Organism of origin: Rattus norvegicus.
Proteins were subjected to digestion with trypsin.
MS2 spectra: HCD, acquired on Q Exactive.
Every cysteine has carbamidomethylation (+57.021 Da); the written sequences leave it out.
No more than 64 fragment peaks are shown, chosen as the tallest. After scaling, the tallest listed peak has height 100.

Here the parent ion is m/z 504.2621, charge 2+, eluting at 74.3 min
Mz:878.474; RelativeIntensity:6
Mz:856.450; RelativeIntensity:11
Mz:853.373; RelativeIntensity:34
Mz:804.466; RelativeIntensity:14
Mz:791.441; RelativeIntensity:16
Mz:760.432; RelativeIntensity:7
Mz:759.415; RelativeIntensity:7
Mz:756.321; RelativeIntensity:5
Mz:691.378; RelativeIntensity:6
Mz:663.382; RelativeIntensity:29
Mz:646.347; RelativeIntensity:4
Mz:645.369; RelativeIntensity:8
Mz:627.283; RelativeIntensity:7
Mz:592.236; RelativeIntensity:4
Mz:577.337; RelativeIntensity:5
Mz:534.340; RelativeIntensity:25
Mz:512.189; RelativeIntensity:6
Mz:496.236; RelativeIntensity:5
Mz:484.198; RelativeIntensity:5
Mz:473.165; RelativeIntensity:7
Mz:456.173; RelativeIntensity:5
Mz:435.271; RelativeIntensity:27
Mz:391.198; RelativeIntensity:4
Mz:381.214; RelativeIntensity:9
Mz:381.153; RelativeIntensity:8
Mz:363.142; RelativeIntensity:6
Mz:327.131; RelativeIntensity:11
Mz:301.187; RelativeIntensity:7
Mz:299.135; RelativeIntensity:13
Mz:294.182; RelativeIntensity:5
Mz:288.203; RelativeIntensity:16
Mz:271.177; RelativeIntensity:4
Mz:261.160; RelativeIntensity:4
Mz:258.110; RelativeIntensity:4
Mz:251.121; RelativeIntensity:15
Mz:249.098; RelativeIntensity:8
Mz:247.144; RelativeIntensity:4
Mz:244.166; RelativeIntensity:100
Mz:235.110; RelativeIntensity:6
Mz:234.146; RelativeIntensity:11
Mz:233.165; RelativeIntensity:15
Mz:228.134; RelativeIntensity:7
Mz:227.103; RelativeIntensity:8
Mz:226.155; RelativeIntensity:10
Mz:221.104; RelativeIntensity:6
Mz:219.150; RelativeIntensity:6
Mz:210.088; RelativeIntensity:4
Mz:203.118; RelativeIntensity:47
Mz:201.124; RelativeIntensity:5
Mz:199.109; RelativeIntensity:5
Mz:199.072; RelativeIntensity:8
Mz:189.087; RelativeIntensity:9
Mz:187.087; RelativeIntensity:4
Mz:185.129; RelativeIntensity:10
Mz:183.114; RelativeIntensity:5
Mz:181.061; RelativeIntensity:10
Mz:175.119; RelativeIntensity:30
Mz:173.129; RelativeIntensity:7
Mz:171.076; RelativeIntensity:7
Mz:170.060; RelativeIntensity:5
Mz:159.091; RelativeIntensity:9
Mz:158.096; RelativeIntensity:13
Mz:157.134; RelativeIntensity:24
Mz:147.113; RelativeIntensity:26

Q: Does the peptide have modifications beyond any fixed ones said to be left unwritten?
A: Negative.

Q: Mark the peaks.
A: y1 (175.119), y2 (288.203), y3 (435.271), y4 (534.340), y5 (663.382), y7 (791.441), y8 (878.474), y2-NH3 (271.177), y5-H2O (645.369), b2-H2O (199.072), b4-H2O (327.131), b5-H2O (456.173), a2 (189.087), internal GAE (258.110)

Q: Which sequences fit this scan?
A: ESGAEVFLR (near certain, 99%)
Probably mixed in: FMDQHPEMDFSK/3 at m/z 504.55, with y1 (147.113), y2 (234.146), y3 (381.214), y5 (627.283), y6 (756.321), y7 (853.373)